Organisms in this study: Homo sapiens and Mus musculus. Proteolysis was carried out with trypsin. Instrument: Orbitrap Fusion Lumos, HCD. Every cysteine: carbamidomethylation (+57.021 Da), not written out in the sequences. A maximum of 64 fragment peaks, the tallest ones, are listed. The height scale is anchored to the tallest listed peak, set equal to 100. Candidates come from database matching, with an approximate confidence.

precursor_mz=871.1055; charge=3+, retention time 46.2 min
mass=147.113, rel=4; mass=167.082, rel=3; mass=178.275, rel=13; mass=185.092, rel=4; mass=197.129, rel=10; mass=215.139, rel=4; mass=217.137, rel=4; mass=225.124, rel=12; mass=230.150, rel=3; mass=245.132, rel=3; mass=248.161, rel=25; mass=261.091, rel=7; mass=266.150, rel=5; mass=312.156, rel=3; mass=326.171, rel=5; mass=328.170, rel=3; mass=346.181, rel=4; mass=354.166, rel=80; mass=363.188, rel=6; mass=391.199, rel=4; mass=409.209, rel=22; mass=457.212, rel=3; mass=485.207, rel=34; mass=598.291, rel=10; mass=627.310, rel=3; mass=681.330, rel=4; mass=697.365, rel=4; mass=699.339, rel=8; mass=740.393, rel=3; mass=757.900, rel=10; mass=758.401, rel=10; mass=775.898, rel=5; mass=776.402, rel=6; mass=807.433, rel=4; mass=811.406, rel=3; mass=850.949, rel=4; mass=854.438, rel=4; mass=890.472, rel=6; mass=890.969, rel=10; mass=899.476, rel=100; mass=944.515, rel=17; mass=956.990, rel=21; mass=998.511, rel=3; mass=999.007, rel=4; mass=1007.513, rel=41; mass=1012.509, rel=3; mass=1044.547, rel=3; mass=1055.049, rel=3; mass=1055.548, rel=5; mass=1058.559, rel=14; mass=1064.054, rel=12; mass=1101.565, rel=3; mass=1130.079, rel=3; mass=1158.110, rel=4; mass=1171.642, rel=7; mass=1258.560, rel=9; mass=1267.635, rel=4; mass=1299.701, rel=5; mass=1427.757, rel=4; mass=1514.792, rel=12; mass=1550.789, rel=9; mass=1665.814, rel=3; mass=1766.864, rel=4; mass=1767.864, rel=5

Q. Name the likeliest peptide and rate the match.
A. (-17.03)-QLEMLTDPSVSQQINPRNTIDTK
Confidence: 99%

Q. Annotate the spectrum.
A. 147.113 (y1), 167.082 (internal PS-H2O), 185.092 (internal PS), 197.129 (a2), 215.139 (internal LT), 217.137 (internal ML-CO), 225.124 (b2), 230.150 (y2-H2O), 245.132 (internal ML), 248.161 (y2), 261.091 (internal EM), 326.171 (a3), 346.181 (y6^2+), 354.166 (b3), 363.188 (y3), 457.212 (a4), 485.207 (b4), 598.291 (b5), 627.310 (internal PSVSQQ), 681.330 (b6-H2O), 697.365 (internal PRNTID), 699.339 (b6), 757.900 (y13^2+), 758.401 (y13^2+ M+1), 807.433 (y14^2+), 850.949 (y15^2+), 890.472 (y16-H2O^2+), 890.969 (y16-NH3^2+), 899.476 (y16^2+), 944.515 (y8), 956.990 (y17^2+), 998.511 (y18-H2O^2+), 999.007 (y18-NH3^2+), 1007.513 (y18^2+), 1055.049 (y19-H2O^2+), 1055.548 (y19-NH3^2+), 1058.559 (y9), 1064.054 (y19^2+), 1171.642 (y10), 1299.701 (y11), 1427.757 (y12), 1514.792 (y13)

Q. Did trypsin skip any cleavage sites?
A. Cleavage was missed after R17, for a total of 1.